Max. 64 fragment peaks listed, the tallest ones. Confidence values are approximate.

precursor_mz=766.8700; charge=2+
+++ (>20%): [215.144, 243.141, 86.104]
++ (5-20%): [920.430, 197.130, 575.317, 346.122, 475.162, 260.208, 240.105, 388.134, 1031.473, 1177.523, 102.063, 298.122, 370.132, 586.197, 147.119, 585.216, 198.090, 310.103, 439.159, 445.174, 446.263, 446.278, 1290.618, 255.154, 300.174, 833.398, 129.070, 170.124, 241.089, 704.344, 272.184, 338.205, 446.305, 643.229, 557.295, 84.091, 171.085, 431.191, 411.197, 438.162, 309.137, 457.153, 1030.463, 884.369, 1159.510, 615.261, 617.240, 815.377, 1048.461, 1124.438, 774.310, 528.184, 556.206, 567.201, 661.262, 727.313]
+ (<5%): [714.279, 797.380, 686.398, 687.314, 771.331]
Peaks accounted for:
446.278 y3
575.317 y4
704.344 y5
833.398 y6
920.430 y7
1048.461 y8
1177.523 y9
1290.618 y10
243.141 b2
557.295 y4-H2O
687.314 y5-NH3
815.377 y6-H2O
1030.463 y8-H2O
1031.473 y8-NH3
1159.510 y9-H2O
338.205 b3-H2O
215.144 a2
346.122 internal SEE
388.134 internal EEE
445.174 internal EEW
475.162 internal SEEE
Potential peptides: {"EILEQSEEEWLK": 0.99}
PTMs: none; Chemical formula: C68H105N15O25; Calculated monoisotopic mass: 1531.7406 Da; Mass error: -9.9 ppm; Matched intensity: 46%

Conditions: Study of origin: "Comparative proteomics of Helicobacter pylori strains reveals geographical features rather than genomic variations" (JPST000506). Sample conditions: organism: Helicobacter pylori. Proteolytic enzyme: trypsin.